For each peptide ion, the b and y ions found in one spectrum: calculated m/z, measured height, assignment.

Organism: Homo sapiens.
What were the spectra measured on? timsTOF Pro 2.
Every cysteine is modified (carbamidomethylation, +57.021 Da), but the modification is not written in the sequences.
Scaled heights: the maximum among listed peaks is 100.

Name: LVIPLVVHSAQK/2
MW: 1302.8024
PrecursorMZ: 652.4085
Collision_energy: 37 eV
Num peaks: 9
213.160 31 b2+
326.244 30 b3+
433.241 34 y4+
570.299 38 y5+
669.368 50 y6+
768.436 100 y7+
881.520 24 y8+
978.573 31 y9+
1091.657 24 y10+

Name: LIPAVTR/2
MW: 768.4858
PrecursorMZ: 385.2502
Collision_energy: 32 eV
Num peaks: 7
227.175 98 b2+
276.167 65 y2+
375.235 65 y3+
446.272 80 y4+
543.325 90 y5+
595.381 100 b6+
656.409 35 y6+

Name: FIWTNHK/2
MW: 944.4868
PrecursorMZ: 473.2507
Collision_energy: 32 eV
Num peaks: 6
261.160 57 b2+
284.172 34 y2+
398.215 35 y3+
499.262 100 y4+
685.342 51 y5+
798.426 18 y6+

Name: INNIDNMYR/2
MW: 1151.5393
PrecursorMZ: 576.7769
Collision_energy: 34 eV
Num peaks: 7
338.182 56 y2+
342.177 100 b3+
583.266 40 y4+
698.293 90 y5+
811.377 82 y6+
925.420 60 y7+
1039.463 32 y8+

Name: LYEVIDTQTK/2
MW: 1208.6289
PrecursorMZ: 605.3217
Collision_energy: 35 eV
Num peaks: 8
248.160 23 y2+
406.197 22 b3+
505.266 80 b4+
592.294 41 y5+
618.350 100 b5+
705.378 76 y6+
962.483 65 b8+
1063.531 66 b9+

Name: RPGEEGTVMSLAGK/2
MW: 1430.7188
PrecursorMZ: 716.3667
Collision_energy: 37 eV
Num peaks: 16
254.161 65 b2+
275.171 50 y3+
388.255 29 y4+
440.225 41 b4+
475.287 35 y5+
606.328 17 y6+
626.289 16 b6+
705.396 26 y7+
727.337 43 b7+
826.405 63 b8+
863.466 28 y9+
957.446 50 b9+
1044.478 100 b10+
1157.562 14 b11+
1228.599 86 b12+
1285.620 37 b13+